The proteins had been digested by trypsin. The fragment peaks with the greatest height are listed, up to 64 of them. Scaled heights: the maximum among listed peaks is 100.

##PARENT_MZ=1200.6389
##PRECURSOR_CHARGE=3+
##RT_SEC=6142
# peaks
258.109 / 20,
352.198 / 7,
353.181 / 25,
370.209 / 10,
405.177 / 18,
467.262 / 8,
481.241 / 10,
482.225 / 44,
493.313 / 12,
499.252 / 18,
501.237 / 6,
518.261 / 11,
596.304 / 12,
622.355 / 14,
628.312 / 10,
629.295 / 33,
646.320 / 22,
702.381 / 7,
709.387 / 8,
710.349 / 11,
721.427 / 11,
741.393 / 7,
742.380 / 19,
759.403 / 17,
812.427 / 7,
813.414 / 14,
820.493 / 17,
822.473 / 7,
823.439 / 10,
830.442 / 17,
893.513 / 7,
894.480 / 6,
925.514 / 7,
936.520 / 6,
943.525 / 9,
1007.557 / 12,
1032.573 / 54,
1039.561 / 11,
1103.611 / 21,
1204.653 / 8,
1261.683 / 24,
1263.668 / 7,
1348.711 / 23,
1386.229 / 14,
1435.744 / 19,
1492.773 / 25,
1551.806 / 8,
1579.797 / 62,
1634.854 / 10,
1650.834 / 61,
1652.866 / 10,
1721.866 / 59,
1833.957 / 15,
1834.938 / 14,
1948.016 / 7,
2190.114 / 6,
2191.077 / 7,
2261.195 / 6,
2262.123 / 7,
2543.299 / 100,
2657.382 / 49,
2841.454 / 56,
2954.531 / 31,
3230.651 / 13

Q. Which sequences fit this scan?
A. QIQEFIALNPALANELLAASGSSGTAPDVVEAFKK (99%)

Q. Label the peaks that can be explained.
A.
- y4, 493.313
- y5, 622.355
- y6, 721.427
- y7, 820.493
- y9, 1032.573
- y10, 1103.611
- y11, 1204.653
- y12, 1261.683
- y13, 1348.711
- y14, 1435.744
- y15, 1492.773
- y16, 1579.797
- y17, 1650.834
- y18, 1721.866
- y27, 2657.382
- b3, 370.209
- b4, 499.252
- b5, 646.320
- b6, 759.403
- b7, 830.442
- b8, 943.525
- b15, 1652.866
- y26-NH3++, 1263.668
- b3-H2O, 352.198
- b3-NH3, 353.181
- b4-H2O, 481.241
- b4-NH3, 482.225
- b5-H2O, 628.312
- b5-NH3, 629.295
- b6-H2O, 741.393
- b6-NH3, 742.380
- b7-H2O, 812.427
- b7-NH3, 813.414
- b8-H2O, 925.514
- b9-H2O, 1039.561
- b15-H2O, 1634.854
- int QE, 258.109
- int QEF, 405.177
- int PALAN, 467.262
- int IQEF, 518.261
- int PALANE, 596.304

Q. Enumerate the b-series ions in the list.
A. b3, b4, b5, b6, b7, b8 and b15.

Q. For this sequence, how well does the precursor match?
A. The theoretical value, m/z 1200.6367, yields a relative error of +1.8 ppm.

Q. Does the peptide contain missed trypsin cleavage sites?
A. Cleavage did not occur after K34; the total is 1.